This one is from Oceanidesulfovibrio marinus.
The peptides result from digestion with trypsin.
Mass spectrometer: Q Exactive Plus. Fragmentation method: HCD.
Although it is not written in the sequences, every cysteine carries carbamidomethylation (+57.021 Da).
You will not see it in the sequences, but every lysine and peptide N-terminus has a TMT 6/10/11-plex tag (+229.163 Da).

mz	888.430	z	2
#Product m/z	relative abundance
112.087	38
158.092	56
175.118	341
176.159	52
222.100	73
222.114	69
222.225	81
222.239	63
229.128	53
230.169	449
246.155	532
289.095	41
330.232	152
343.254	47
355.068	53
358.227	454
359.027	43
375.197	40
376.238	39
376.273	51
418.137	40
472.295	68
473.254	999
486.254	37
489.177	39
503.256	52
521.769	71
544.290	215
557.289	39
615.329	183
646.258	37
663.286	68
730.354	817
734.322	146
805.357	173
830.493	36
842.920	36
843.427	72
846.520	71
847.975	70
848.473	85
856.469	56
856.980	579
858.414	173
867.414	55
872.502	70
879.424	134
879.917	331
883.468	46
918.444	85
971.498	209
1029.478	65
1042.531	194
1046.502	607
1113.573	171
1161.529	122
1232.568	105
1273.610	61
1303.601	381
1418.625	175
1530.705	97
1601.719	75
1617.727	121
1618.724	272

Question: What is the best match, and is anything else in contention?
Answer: QDAADQLAACQEAR 99%

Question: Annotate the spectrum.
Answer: b2 (473.254), b5 (730.354), y9 (1046.502), y2 (246.155), b1 (358.227), whole tag (230.169), y12 (1303.601), y1 (175.118), precursor-NH3²⁺ (879.917), b3 (544.290), b7 (971.498), b8 (1042.531), b4 (615.329), y13 (1418.625), b6 (858.414), y7 (805.357), b9 (1113.573), a1 (330.232), y6 (734.322), precursor-H2O²⁺ (879.424), y10 (1161.529), y11 (1232.568), b12 (1530.705), y8 (918.444), y5 (663.286), y9-NH3 (1029.478), b10 (1273.610), y1-NH3 (158.092), y2-NH3 (229.128), y4 (503.256), internal CQ (289.095), y3 (375.197), internal CQE (418.137), internal ACQE (489.177), immonium R-NH3 (112.087), y5-NH3 (646.258)

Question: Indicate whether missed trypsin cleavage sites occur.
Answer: No missed sites.

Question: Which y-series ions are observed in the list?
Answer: y1, y2, y3, y4, y5, y6, y7, y8, y9, y10, y11, y12 and y13.

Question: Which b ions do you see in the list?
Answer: b1, b2, b3, b4, b5, b6, b7, b8, b9, b10 and b12.

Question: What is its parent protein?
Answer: OmpA-like domain-containing protein (E8L03_17155, A0ABX6NLI8), residues 230 to 243 (shared; other genes: 1).